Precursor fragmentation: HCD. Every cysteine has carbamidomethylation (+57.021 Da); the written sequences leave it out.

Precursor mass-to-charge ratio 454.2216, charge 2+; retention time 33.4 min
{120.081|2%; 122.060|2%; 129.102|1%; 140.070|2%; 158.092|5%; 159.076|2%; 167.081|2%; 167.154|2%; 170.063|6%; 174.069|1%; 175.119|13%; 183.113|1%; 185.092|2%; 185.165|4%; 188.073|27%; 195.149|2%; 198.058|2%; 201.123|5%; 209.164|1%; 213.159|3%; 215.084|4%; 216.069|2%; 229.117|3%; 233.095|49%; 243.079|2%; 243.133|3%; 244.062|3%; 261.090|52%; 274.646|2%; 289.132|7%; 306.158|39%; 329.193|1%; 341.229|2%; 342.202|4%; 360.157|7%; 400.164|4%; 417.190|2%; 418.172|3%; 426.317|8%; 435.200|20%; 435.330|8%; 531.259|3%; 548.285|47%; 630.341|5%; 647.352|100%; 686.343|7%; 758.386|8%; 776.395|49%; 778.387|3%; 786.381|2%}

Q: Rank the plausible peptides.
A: MEVLEMR
Probability correct: 0.99
Next best: none

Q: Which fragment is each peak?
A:
175.119  y1
306.158  y2
435.200  y3
548.285  y4
274.646  y4^2+
647.352  y5
776.395  y6
261.090  b2
360.157  b3
158.092  y1-17
289.132  y2-17
417.190  y3-18
418.172  y3-17
531.259  y4-17
758.386  y6-18
243.079  b2-18
233.095  a2
185.165  int VL-28
201.123  int EV-28
213.159  int VL
229.117  int EV
243.133  int LE
342.202  int EVL